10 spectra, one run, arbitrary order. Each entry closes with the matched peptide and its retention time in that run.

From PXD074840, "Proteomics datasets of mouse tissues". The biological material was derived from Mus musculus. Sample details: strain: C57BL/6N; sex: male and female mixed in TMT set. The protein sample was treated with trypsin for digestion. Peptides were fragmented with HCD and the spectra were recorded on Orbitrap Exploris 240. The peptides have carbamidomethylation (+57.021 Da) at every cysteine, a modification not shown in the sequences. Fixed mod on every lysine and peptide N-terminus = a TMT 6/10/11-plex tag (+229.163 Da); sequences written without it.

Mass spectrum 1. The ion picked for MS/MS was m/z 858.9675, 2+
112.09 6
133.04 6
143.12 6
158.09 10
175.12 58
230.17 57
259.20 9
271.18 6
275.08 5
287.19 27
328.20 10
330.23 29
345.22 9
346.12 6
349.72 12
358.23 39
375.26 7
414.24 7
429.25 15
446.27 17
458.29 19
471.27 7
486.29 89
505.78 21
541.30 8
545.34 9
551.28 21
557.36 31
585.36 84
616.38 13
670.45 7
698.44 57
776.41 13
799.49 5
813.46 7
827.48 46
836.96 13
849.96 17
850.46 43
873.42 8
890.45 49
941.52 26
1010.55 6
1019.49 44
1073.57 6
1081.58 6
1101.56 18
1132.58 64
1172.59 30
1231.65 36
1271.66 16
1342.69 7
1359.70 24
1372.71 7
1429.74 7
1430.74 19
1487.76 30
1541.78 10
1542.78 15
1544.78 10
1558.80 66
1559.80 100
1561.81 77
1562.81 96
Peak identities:
Imm-R-NH3	112.09
Imm-C(cam)	133.04
y1-NH3	158.09
y1	175.12
intact tag	230.17
a1	259.20
y2-NH3	271.18
NC internal	275.08
b1	287.19
y3-NH3	328.20
a2	330.23
y3	345.22
NCA internal	346.12
b2	358.23
y4-NH3	429.25
y4	446.27
a3	458.29
b3	486.29
y5	545.34
a4	557.36
b4	585.36
y6	616.38
a5	670.45
b5	698.44
y7	776.41
a6	799.49
b6	827.48
prec-H2O++	849.96
prec-NH3++	850.46
y8-NH3	873.42
y8	890.45
b7	941.52
y9	1019.49
a8	1073.57
b8	1101.56
y10	1132.58
b9	1172.59
y11	1231.65
b10	1271.66
y12-NH3	1342.69
y12	1359.70
b11	1372.71
b12	1429.74
y13	1430.74
Peptide candidates:
1) GAQVIENCAVTGIR	firm
RT: 42.5 min

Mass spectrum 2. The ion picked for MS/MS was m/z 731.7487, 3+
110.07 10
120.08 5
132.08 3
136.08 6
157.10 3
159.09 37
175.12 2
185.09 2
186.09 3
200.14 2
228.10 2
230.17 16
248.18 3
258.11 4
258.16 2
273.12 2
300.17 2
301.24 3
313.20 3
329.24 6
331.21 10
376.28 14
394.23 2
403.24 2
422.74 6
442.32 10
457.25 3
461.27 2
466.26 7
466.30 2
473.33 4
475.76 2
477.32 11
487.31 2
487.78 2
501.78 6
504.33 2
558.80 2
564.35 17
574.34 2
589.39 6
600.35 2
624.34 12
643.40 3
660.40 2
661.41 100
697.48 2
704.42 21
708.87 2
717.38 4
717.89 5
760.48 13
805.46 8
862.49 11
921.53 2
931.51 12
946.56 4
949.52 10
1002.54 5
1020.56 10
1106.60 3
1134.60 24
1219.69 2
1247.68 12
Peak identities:
Imm-F	120.08
PS-CO internal	157.10
Imm-W	159.09
PS internal	185.09
AN internal	186.09
intact tag	230.17
SAN internal	273.12
LW internal	300.17
a1	301.24
b1	329.24
y4++	331.21
y1	376.28
b2	442.32
y2	477.32
y3	564.35
b3	589.39
y4-H2O	643.40
y4	661.41
b4	704.42
y5	760.48
b5	805.46
b6	862.49
a7	921.53
b7-H2O	931.51
y6	946.56
b7	949.52
b8-H2O	1002.54
b8	1020.56
a9	1106.60
b9	1134.60
a10	1219.69
b10	1247.68
Peptide candidates:
1) VIFDTGSANLWVPSTK	firm
RT: 69.0 min

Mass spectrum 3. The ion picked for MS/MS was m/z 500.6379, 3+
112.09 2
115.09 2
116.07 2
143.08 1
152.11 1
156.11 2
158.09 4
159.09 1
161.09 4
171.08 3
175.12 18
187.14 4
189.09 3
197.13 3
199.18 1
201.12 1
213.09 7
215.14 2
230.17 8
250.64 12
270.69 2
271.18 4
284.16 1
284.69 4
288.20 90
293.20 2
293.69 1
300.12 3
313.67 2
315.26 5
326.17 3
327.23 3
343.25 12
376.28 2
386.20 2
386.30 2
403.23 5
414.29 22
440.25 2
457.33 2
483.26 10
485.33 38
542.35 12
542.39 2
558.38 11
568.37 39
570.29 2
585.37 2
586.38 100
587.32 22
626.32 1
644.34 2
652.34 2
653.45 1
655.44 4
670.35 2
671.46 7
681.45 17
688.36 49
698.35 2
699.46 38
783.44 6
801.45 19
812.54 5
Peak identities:
Imm-R-NH3	112.09
AA-CO internal	115.09
AA internal	143.08
y1-NH3	158.09
TS-CO internal	161.09
TS-H2O internal	171.08
y1	175.12
TI-CO internal	187.14
TS internal	189.09
TI-H2O internal	197.13
PD internal	213.09
TI internal	215.14
intact tag	230.17
y4++	250.64
y2-NH3	271.18
y2	288.20
SPD internal	300.12
a1	315.26
PDL internal	326.17
b1	343.25
y3-NH3	386.20
a2	386.30
y3	403.23
b2	414.29
a3	457.33
y4-NH3	483.26
b3	485.33
a4	558.38
b4-H2O	568.37
y5-NH3	570.29
b4	586.38
y5	587.32
y6-H2O	670.35
a5	671.46
b5-H2O	681.45
y6	688.36
b5	699.46
y7-H2O	783.44
y7	801.45
b6	812.54
Peptide candidates:
1) IAATILTSPDLR	firm
RT: 59.2 min

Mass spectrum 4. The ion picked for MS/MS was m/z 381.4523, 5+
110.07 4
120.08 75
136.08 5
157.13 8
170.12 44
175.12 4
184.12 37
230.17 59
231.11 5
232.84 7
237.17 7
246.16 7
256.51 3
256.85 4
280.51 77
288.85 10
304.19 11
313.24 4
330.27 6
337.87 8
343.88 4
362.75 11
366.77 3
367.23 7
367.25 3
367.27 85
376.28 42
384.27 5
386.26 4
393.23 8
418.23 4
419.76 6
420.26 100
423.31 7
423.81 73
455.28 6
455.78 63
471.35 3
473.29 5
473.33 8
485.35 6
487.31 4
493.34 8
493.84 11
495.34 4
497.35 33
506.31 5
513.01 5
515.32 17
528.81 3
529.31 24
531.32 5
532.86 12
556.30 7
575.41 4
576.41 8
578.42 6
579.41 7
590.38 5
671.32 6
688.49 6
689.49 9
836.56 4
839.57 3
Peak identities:
Imm-H	110.07
Imm-F	120.08
b1++	184.12
intact tag	230.17
b3+++	280.51
b4+++	304.19
b2++	362.75
b1	367.23
y2++	367.27
y1	376.28
b3++	420.26
y3++	423.81
b4++	455.78
LK internal	471.35
KD internal	473.29
y4++	497.35
y7+++	513.01
b5++	529.31
y5++	532.86
y6++	590.38
Peptide candidates:
1) HKDAFLKK	firm
RT: 32.6 min

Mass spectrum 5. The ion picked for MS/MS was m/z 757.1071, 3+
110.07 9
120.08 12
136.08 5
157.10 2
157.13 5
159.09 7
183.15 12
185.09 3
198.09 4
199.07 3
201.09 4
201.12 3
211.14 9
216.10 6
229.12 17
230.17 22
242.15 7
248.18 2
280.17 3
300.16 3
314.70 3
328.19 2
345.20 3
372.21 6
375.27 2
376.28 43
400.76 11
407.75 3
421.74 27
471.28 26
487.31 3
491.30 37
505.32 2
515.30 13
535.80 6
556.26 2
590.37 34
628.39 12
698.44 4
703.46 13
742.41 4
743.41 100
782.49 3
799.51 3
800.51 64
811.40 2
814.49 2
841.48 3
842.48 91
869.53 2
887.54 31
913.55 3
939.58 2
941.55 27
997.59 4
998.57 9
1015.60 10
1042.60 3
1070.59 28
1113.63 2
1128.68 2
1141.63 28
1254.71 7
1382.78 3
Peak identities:
SP-CO internal	157.10
PL-CO internal	183.15
SP internal	185.09
QS-H2O internal	198.09
EA internal	201.09
LD-CO internal	201.12
PL internal	211.14
QS internal	216.10
LD internal	229.12
intact tag	230.17
LQ internal	242.15
VEA internal	300.16
LDV internal	328.19
b1	345.20
y1	376.28
y5++	400.76
a3	487.31
y2	491.30
b3	515.30
y3	590.37
b4	628.39
y4	703.46
b5	743.41
y5-H2O	782.49
y5	800.51
a6	814.49
b6	842.48
y6-H2O	869.53
y6	887.54
a7	913.55
b7	941.55
y7-H2O	997.59
y7-NH3	998.57
y7	1015.60
a8	1042.60
b8	1070.59
a9	1113.63
y8	1128.68
b9	1141.63
b10	1254.71
b11	1382.78
Peptide candidates:
1) DGLLDVVEALQSPLVDK	firm
RT: 86.6 min

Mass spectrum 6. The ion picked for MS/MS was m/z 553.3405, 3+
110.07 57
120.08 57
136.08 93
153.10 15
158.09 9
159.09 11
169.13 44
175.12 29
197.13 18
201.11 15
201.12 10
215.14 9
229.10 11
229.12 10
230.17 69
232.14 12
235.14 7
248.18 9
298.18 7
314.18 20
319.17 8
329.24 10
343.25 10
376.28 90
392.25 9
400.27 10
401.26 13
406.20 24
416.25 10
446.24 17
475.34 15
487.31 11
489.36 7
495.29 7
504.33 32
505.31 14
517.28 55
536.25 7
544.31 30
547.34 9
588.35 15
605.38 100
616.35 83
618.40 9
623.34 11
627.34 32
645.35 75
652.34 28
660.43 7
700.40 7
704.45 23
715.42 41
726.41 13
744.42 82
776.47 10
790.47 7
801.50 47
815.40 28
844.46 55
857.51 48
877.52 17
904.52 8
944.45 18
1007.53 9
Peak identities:
Imm-W	159.09
intact tag	230.17
PVT internal	298.18
y1	376.28
y5-H2O++	392.25
y5++	401.26
b1	416.25
y2-NH3	487.31
y2	504.33
b2	544.31
y3-NH3	588.35
y3	605.38
b3-H2O	627.34
b3	645.35
y4	704.45
b4-H2O	726.41
b4	744.42
y5	801.50
b5	857.51
Peptide candidates:
1) WQTVLPVTQK	firm
RT: 57.7 min

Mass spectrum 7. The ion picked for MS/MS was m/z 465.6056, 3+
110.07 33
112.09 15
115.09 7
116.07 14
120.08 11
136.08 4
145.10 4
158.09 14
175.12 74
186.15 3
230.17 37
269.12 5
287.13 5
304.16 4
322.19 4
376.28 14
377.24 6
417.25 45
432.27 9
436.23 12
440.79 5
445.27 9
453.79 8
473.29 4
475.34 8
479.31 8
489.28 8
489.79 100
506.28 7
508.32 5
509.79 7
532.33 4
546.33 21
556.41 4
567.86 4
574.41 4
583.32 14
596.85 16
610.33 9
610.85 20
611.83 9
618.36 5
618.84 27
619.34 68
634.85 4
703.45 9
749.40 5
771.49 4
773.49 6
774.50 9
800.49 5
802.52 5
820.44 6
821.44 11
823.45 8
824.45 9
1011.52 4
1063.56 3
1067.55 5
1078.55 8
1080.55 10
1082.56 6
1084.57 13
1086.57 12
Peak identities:
Imm-R-NH3	112.09
Imm-F	120.08
y1-NH3	158.09
y1	175.12
intact tag	230.17
y2-NH3	287.13
y2	304.16
b1	377.24
y3	417.25
b3++	432.27
y5++	445.27
b4++	489.79
b2	506.28
y6++	509.79
b5++	546.33
b6++	610.85
Peptide candidates:
1) FEKDLER	firm
RT: 35.5 min

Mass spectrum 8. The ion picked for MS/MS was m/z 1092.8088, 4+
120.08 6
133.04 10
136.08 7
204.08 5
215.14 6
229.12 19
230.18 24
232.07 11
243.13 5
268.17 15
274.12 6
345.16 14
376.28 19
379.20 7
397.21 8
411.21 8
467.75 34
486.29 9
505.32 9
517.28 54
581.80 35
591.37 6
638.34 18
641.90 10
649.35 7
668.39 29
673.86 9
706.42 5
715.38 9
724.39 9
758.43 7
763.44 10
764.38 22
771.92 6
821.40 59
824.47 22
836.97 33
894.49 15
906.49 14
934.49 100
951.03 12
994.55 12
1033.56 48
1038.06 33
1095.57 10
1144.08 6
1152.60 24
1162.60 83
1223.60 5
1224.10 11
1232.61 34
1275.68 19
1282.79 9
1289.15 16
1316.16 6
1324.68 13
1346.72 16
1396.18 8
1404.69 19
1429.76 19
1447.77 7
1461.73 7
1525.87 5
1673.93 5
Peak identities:
Imm-F	120.08
Imm-C(cam)	133.04
Imm-Y	136.08
CA-CO internal	204.08
TI internal	215.14
VE internal	229.12
CA internal	232.07
EL internal	243.13
ICA internal	345.16
y1	376.28
b3	486.29
y2	505.32
y6++	591.37
y7++	641.90
b4	649.35
y3	668.39
y8++	706.42
y9++	763.44
b5	764.38
b6	821.40
y5	824.47
y10++	836.97
y11++	894.49
a7	906.49
b7	934.49
y12++	951.03
y13++	994.55
b8	1033.56
y14++	1038.06
y15++	1095.57
y16-NH3++	1144.08
y16++	1152.60
b9	1162.60
y17-H2O++	1223.60
y17-NH3++	1224.10
y17++	1232.61
b10	1275.68
y7	1282.79
y18++	1289.15
y19-NH3++	1316.16
y19++	1324.68
b11	1346.72
y20-NH3++	1396.18
y20++	1404.69
b12-H2O	1429.76
b12	1447.77
y9	1525.87
Peptide candidates:
1) AGQYDGLVELATICALCNDSSLDFNETKGVYEK	firm
RT: 76.8 min

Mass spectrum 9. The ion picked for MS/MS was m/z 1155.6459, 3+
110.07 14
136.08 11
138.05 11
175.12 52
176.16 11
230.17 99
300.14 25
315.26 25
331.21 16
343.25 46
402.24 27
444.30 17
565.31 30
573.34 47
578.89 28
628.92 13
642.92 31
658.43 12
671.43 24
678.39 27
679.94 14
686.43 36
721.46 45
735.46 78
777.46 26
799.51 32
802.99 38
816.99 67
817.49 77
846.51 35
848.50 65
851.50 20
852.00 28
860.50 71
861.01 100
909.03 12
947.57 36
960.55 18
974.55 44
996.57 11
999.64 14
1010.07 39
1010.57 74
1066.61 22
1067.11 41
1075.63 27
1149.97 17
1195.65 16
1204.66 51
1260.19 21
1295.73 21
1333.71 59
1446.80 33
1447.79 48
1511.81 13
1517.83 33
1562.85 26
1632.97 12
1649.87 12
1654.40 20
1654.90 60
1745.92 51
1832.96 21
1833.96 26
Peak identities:
Imm-Y	136.08
y1	175.12
intact tag	230.17
PMA internal	300.14
a1	315.26
y3	331.21
b1	343.25
y4	402.24
b2	444.30
y5	565.31
b3	573.34
b6++	578.89
b7++	642.92
a4	658.43
b8++	671.43
y6	678.39
b4	686.43
b9++	735.46
y7	777.46
b5	799.51
b10++	816.99
b10++ iso1	817.49
y8	848.50
b11-H2O++	851.50
b11-H2O++ iso1	852.00
b11++	860.50
b11++ iso1	861.01
b12++	909.03
y9	947.57
b13++	974.55
b14++	1010.07
b14++ iso1	1010.57
b15++	1066.61
b15++ iso1	1067.11
y10	1075.63
prec-NH3+++	1149.97
b17++	1195.65
y11	1204.66
y12	1333.71
y13	1446.80
y13 iso1	1447.79
y14	1517.83
b10	1632.97
y16	1745.92
y17	1832.96
y17 iso1	1833.96
Peptide candidates:
1) LTELLKQGQYSPMAIEEQVAVIYAGVR	firm
RT: 85.7 min

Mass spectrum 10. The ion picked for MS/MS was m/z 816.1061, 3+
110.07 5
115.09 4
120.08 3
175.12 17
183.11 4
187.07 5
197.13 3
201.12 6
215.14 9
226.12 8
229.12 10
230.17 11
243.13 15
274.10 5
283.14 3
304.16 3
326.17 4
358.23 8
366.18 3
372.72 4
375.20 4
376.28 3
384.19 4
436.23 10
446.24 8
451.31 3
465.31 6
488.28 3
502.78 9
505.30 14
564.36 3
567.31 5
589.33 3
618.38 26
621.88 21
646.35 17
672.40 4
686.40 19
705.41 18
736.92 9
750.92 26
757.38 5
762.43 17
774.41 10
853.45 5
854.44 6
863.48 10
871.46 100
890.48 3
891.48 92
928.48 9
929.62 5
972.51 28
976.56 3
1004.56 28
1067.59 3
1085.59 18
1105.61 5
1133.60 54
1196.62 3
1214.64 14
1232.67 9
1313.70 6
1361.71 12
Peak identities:
Imm-F	120.08
y1	175.12
LS-H2O internal	183.11
GE internal	187.07
LT-H2O internal	197.13
LS internal	201.12
LT internal	215.14
PQ internal	226.12
EV internal	229.12
intact tag	230.17
EL internal	243.13
SGE internal	274.10
PQG internal	283.14
y2	304.16
b1	358.23
y3	375.20
TPQG internal	384.19
y8++	436.23
y4	488.28
b2	505.30
y5	589.33
b3	618.38
y6	646.35
b4	705.41
y7-NH3	757.38
b5	762.43
y7	774.41
y8-H2O	853.45
y8-NH3	854.44
a6	863.48
y8	871.46
b6	891.48
y9	972.51
a7	976.56
b7	1004.56
y10-H2O	1067.59
y10	1085.59
a8	1105.61
b8	1133.60
y11-H2O	1196.62
y11	1214.64
b9	1232.67
y12	1313.70
b10	1361.71
Peptide candidates:
1) QFLSGELEVELTPQGTLAER	firm
RT: 66.4 min